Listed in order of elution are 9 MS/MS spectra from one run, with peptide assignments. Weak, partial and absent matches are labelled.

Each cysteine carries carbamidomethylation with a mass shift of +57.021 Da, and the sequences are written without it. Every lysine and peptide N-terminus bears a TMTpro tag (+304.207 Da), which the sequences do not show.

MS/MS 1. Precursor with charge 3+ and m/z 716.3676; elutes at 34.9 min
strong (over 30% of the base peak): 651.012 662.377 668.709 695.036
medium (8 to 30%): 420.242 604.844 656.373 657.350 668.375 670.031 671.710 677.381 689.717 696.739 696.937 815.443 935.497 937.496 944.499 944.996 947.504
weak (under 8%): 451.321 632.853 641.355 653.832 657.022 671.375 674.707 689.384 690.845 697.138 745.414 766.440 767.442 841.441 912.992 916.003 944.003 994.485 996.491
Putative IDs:
* DAS[Phospho]TKDENM[Oxidation]K (85%)
* DAST[Phospho]KDENM[Oxidation]K (5%)
Same sequence; the site is what is uncertain.
Intensity explained: 16%; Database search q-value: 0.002; Source protein: Kelch domain-containing protein, putative (PF3D7_1468100, Q8IKF6); Location: 1723-1732; Measured neutral mass: 2146.081 Da
Peak identities (best match): 695.036 -> prec-CH4SO^3 | 604.844 -> b6-H3PO4^2 | 420.242 -> b1 | 815.443 -> y9-H3PO4^2 | 841.441 -> y4 | 653.832 -> b6^2 | 451.321 -> y1 | 745.414 -> y7^2

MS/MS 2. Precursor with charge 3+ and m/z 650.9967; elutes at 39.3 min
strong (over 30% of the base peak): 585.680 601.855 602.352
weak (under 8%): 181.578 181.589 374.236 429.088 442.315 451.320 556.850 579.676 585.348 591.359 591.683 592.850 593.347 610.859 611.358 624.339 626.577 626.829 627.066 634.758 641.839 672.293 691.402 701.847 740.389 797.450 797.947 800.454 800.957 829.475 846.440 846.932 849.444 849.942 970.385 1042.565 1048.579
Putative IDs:
* S[Phospho]AES[Phospho]NDKK (90%)
Intensity explained: 6%; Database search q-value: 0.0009; Source protein: Uncharacterized protein (PF3D7_1445700, Q8IL16); Location: 234-241; Measured neutral mass: 1949.968 Da
Peak identities: 442.315 -> y2^2 | 451.320 -> y1 | 556.850 -> y4^2 | 591.359 -> y5-H3PO4^2 | 970.385 -> b6-H3PO4 | 701.847 -> b7-H3PO4^2 | 691.402 -> y7-H3PO4^2 | 740.389 -> y7^2 | 672.293 -> b3

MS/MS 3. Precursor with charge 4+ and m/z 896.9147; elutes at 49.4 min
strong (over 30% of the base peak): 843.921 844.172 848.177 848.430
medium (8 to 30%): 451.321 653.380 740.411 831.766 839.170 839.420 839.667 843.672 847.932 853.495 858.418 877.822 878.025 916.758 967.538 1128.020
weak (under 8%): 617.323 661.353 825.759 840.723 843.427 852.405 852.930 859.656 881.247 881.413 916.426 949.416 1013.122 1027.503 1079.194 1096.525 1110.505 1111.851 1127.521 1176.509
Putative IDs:
* TSNYEQS[Phospho]NNTNS[Phospho]KDEHNISSDK (40%)
* TSNYEQS[Phospho]NNT[Phospho]NSKDEHNISSDK (20%)
* TSNYEQSNNT[Phospho]NS[Phospho]KDEHNISSDK (15%)
Same sequence; the site is what is uncertain.
Measured neutral mass: 3583.630 Da
Peak identities (best match): 740.411 -> y4 | 1128.020 -> b14-H3PO4^2 iso1 | 853.495 -> y5 | 653.380 -> y3 | 451.321 -> y1 | 967.538 -> y6 | 617.323 -> y8^2 | 1127.521 -> b14-H3PO4^2 | 1176.509 -> b14^2 | 1096.525 -> b7-H3PO4 | 1027.503 -> b6

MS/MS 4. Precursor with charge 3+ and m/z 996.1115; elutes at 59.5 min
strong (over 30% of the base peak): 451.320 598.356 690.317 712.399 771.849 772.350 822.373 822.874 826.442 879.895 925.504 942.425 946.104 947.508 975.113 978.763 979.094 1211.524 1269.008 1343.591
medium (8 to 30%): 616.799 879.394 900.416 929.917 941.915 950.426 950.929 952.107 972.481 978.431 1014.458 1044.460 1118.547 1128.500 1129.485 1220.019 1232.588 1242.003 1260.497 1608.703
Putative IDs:
* SIS[Phospho]NNNNTNTYM[Oxidation]NEYNNM[Oxidation]K (85%)
* S[Phospho]ISNNNNTNTYM[Oxidation]NEYNNM[Oxidation]K (15%)
Same sequence; the site is what is uncertain.
Intensity explained: 56%; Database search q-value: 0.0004; Source protein: Uncharacterized protein (PF3D7_1014900, Q8IJP6); Location: 2046-2064; Measured neutral mass: 2985.313 Da
Peak identities (best match): 826.442 -> y4 | 712.399 -> y3 | 451.320 -> y1 | 598.356 -> y2 | 822.874 -> y10^2 iso1 | 925.504 -> y5-CH4SO | 822.373 -> y10^2 | 772.350 -> y9^2 iso1 | 771.849 -> y9^2 | 879.895 -> y11^2 iso1 | 690.317 -> y8^2 | 1343.591 -> b9 | 929.917 -> y12^2 | 1128.500 -> b7 | 1232.588 -> y7 | 616.799 -> y7^2 | 900.416 -> b5 | 1014.458 -> b6 | 972.481 -> y5-NH3 | 879.394 -> y11^2 | 1118.547 -> y6 | 978.431 -> y13-NH3^2

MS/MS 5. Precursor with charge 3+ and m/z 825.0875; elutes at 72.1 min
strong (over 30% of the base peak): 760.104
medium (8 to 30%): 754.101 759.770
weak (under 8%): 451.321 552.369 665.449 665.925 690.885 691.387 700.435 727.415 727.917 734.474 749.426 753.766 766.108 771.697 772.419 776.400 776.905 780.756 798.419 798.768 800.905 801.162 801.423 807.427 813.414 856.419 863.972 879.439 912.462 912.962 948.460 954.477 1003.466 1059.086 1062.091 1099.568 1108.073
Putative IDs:
* TENTES[Phospho]KYS[Phospho]LTK (80%)
Measured neutral mass: 2472.241 Da
Peak identities: 451.321 -> y1 | 912.962 -> y9^2 | 552.369 -> y2 | 879.439 -> b5 | 691.387 -> b7-H3PO4^2 iso1 | 734.474 -> y4-H3PO4 | 772.419 -> b8-H3PO4^2 | 665.449 -> y3 | 948.460 -> b6-H3PO4 | 1003.466 -> b11-NH3^2 | 863.972 -> y9-H3PO4^2 | 690.885 -> b7-H3PO4^2 | 912.462 -> b10-H3PO4^2

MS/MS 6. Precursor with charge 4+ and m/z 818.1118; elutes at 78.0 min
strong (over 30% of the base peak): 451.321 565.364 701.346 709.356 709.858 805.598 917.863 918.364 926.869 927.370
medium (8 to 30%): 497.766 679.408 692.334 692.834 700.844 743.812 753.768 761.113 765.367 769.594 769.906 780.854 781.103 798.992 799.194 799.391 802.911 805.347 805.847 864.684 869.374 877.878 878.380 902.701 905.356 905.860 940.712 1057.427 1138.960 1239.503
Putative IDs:
* NFHEFS[Phospho]S[Phospho]HDSTVPYYSNNNNK (25%)
* NFHEFS[Phospho]SHDS[Phospho]TVPYYSNNNNK (25%)
* NFHEFSS[Phospho]HDS[Phospho]TVPYYSNNNNK (20%)
* NFHEFS[Phospho]SHDST[Phospho]VPYYSNNNNK (5%)
Same sequence; the site is what is uncertain.
Measured neutral mass: 3268.418 Da
Peak identities (best match): 927.370 -> b12^2 iso1 | 709.858 -> y9^2 iso1 | 918.364 -> b12-NH3^2 | 709.356 -> y9^2 | 926.869 -> b12^2 | 451.321 -> y1 | 917.863 -> b12-H2O^2 | 701.346 -> y9-NH3^2 iso1 | 565.364 -> y2 | 700.844 -> y9-NH3^2 | 878.380 -> b12-H3PO4^2 iso1 | 679.408 -> y3 | 877.878 -> b12-H3PO4^2 | 497.766 -> y6^2

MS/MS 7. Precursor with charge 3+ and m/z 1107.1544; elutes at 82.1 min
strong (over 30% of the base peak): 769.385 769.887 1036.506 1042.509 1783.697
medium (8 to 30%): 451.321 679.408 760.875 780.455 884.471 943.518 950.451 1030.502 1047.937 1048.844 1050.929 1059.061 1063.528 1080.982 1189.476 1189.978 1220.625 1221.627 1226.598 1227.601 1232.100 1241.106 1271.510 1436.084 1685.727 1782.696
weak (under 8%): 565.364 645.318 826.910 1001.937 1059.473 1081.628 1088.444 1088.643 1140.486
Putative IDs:
* NNSSNEIYS[Phospho]DCNPGYNYYTNNK (80%)
* NNSSNEIY[Phospho]SDCNPGYNYYTNNK (5%)
Same sequence; the site is what is uncertain.
Source protein: Alpha/beta hydrolase, putative (PF3D7_0403800, Q8I1Z1); Location: 383-404; Measured neutral mass: 3318.441 Da
Peak identities (best match): 769.887 -> y10^2 iso1 | 769.385 -> y10^2 | 1783.697 -> b12 iso1 | 780.455 -> y4 | 943.518 -> y5 | 1063.528 -> b7 | 1782.696 -> b12 | 451.321 -> y1 | 1221.627 -> y7 iso1 | 760.875 -> y10-NH3^2 | 1220.625 -> y7 | 1227.601 -> b8 iso1 | 679.408 -> y3 | 950.451 -> b6 | 1226.598 -> b8 | 565.364 -> y2

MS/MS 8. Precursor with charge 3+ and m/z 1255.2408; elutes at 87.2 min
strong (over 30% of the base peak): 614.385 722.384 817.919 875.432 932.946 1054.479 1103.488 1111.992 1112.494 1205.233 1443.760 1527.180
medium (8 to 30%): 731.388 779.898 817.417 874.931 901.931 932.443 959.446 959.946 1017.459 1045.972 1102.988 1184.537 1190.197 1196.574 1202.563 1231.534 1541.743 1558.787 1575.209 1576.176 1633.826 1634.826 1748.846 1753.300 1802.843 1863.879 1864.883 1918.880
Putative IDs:
* NVPLYNERNNDDDEDDGISS[Phospho]TMRDYK (25%)
* NVPLYNERNNDDDEDDGIS[Phospho]STMRDYK (20%)
* NVPLYNERNNDDDEDDGISST[Phospho]MRDYK (15%)
Same sequence; the site is what is uncertain.
Measured neutral mass: 3762.701 Da
Peak identities (best match): 1112.494 -> b16^2 iso1 | 1111.992 -> b16^2 | 722.384 -> y10-H3PO4^2 | 1443.760 -> y10-H3PO4 | 932.946 -> b13^2 iso1 | 1054.479 -> b15^2 | 875.432 -> b12^2 iso1 | 817.919 -> b11^2 iso1 | 614.385 -> y2 | 1103.488 -> b16-NH3^2 | 932.443 -> b13^2 | 874.931 -> b12^2 | 1541.743 -> y10 | 1748.846 -> b12 | 1634.826 -> b11 iso1 | 817.417 -> b11^2 | 779.898 -> y11-H3PO4^2 | 1864.883 -> b13 iso1 | 959.946 -> y14-H3PO4^2 iso1 | 1633.826 -> b11 | 1558.787 -> y11-H3PO4 | 901.931 -> y13-H3PO4^2 | 1863.879 -> b13 | 1802.843 -> y13-H3PO4 | 959.446 -> y14-H3PO4^2 | 1102.988 -> b16-H2O^2 | 1045.972 -> b15-NH3^2

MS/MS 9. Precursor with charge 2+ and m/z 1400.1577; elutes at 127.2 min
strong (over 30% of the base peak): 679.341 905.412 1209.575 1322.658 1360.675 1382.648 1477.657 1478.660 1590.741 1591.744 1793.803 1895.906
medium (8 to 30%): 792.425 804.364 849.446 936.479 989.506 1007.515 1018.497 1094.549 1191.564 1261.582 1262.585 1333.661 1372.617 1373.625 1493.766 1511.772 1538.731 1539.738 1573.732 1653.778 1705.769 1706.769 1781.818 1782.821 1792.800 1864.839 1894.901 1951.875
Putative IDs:
* VCDLGSASDISENEITSY[Phospho]LVSR (99%)
Intensity explained: 79%; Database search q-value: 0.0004; Source protein: non-specific serine/threonine protein kinase (PF3D7_1114700, Q8IIL5); Location: 509-530; Measured neutral mass: 2798.301 Da
Peak identities: 1209.575 -> b9 | 679.341 -> b3 | 1591.744 -> y13 iso1 | 1478.660 -> y12 iso1 | 1590.741 -> y13 | 1322.658 -> b10 | 1477.657 -> y12 | 905.412 -> y7 | 1895.906 -> b15 iso1 | 792.425 -> b4 | 1262.585 -> y10 iso1 | 1261.582 -> y10 | 1373.625 -> y11-H2O iso1 | 1782.821 -> b14 iso1 | 1018.497 -> y8 | 1007.515 -> b7 | 1706.769 -> y14 iso1 | 1191.564 -> b9-H2O | 1539.738 -> b12 iso1 | 936.479 -> b6 | 1894.901 -> b15 | 849.446 -> b5 | 1538.731 -> b12 | 989.506 -> b7-H2O | 1792.800 -> y15 | 1372.617 -> y11-H2O | 804.364 -> y6 | 1781.818 -> b14 | 1094.549 -> b8 | 1705.769 -> y14

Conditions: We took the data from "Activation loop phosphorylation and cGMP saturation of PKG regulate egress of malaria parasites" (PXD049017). Sample from Plasmodium falciparum 3D7. Saponin-lysed schizonts, urea extraction, LysC/trypsin digestion, TMTpro 18-plex labelling, SMOAC (TiO2 and Fe-NTA) phosphopeptide enrichment, high-pH reversed-phase fractionation; nanoLC on 50 cm EASY-Spray column, Orbitrap DDA with HCD MS2 and SPS MS3. Recorded for this sample: strain: 3D7; material: schizonts; treatment: compound 2 for 2 h then washout for 15 min; extract: phosphopeptides (SMOAC TiO2 and Fe-NTA), high pH reversed-phase fraction; tmt mix: PKG-GFP control, pkg T695A and pkg T695E lines (rapamycin treated), 3 biological x 2 technical replicates; fraction: 4. The digestion used trypsin. Run on Orbitrap Eclipse, fragmented with CID.